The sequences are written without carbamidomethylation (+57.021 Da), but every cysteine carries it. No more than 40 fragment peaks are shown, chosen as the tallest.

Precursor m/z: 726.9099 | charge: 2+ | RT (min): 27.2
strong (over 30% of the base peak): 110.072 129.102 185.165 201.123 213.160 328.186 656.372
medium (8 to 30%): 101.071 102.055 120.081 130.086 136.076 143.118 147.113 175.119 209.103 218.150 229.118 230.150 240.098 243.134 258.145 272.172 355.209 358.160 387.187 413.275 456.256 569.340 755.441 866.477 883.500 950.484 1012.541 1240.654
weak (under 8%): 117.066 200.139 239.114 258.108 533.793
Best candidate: LVDIEQVSLTHAK
Chance of being right: 0.99
Other contenders: none found
Elemental formula: C64H109N17O21; Monoisotopic mass: 1451.7984 Da; Explained intensity: 77%; From protein: DNA-directed RNA polymerase subunit alpha (rpoA, B6EPU9); Position in protein: 13-25; Observed mass: 1451.805 Da
Annotated peaks: 101.071 imm Q, 102.055 imm E, 110.072 imm H, 129.102 y1-H2O, 130.086 y1-NH3, 147.113 y1, 185.165 a2, 200.139 y2-H2O, 201.123 y2-NH3, 209.103 internal-HA, 213.160 b2, 218.150 y2, 229.118 internal-DI, 239.114 internal-TH, 240.098 internal-EQ-H2O, 243.134 internal-IE, 258.108 internal-EQ, 328.186 b3, 355.209 y3, 358.160 internal-DIE, 456.256 y4, 569.340 y5, 656.372 y6, 755.441 y7, 883.500 y8, 1012.541 y9, 1240.654 y11

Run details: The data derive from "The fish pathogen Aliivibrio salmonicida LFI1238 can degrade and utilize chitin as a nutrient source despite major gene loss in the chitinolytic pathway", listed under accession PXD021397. The sample under study is from Aliivibrio salmonicida LFI1238. Experimental condition: strain: LFI1238; medium: minimal medium with 1% beta-chitin as sole carbon source; time: mid-exponential phase. The digestion used trypsin. Fragmentation: HCD; instrument: Q Exactive.